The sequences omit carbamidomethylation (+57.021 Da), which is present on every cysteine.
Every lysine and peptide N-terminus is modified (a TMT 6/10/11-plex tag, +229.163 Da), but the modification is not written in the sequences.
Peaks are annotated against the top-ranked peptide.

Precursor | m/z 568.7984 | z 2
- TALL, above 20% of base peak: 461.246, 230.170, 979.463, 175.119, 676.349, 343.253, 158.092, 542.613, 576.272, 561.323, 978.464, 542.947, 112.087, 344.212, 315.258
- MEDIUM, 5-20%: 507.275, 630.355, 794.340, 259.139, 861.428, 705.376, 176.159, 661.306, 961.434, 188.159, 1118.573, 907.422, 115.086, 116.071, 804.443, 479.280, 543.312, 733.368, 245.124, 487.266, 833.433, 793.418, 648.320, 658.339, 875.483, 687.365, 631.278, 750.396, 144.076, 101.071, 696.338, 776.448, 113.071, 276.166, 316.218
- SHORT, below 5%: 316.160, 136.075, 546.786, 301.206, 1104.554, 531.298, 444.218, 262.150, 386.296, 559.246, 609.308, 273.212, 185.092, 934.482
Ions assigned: 175.119 -> y1+ +R; 276.166 -> y2+ +T; 461.246 -> y4+ +GQ; 576.272 -> y5+ +D; 794.340 -> y6+ +W(diox); 343.253 -> b1+ +L; 561.323 -> b2+ +W(diox); 676.349 -> b3+ +D; 733.368 -> b4+ +G; 861.428 -> b5+ +Q; 158.092 -> y1-NH3+; 259.139 -> y2-NH3+; 444.218 -> y4-NH3+; 559.246 -> y5-NH3+; 543.312 -> b2-H2O+; 658.339 -> b3-H2O+; 315.258 -> a1+; 705.376 -> a4+; 833.433 -> a5+; 101.071 -> immonium Q; 112.087 -> immonium R-NH3; 230.170 -> intact tag
Interpretation: LW(diox)DGQTR
Certainty: 0.90
Molecular formula: C46[13C]4H78N13[15N]O16
Precursor error: -0.2 ppm
Intensity explained: 55%
Organism: Nematostella vectensis

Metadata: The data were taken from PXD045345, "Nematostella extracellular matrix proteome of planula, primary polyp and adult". The biological source of the sample is Nematostella vectensis. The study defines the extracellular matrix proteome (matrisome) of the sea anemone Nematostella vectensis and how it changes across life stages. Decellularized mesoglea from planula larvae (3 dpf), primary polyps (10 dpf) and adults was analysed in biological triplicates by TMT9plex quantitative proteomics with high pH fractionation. Sample details: material: decellularized mesoglea (extracellular matrix). Digestion: trypsin. Acquired on Q Exactive.